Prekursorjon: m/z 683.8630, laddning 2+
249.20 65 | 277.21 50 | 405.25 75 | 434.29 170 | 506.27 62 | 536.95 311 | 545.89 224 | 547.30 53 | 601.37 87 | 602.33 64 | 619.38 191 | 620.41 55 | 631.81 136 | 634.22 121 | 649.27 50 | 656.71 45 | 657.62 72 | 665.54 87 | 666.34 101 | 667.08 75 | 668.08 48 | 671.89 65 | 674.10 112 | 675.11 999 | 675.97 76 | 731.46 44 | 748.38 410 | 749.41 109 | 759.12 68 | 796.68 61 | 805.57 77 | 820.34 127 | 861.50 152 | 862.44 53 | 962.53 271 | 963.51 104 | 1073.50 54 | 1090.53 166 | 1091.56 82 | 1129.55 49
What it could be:
#1 YLQTLNSISAEK	0.99
PTMs: none | Calculated monoisotopic mass: 1365.7140 Da | Mass error: -1.9 ppm | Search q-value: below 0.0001 | Residues whose order the peaks leave open: Y1-L2, S9-K12
Peak labels: 434.29 (y4), 547.30 (y5), 634.22 (y6), 748.38 (y7), 861.50 (y8), 962.53 (y9), 1090.53 (y10), 545.89 (y10^2+), 277.21 (b2), 405.25 (b3), 506.27 (b4), 619.38 (b5), 820.34 (b7), 731.46 (y7-17), 536.95 (y10-18^2+), 601.37 (b5-18), 249.20 (a2), 675.11 (prec-18^2+), 620.41 (b5 M+1), 749.41 (y7 M+1), 862.44 (y8 M+1), 963.51 (y9 M+1)

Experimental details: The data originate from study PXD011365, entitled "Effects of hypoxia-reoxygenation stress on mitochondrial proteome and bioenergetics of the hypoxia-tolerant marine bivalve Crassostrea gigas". Sampled organism(s): Magallana gigas. Proteolytic enzyme: trypsin. Fragments were measured at unit resolution, so match them within 0.5 m/z.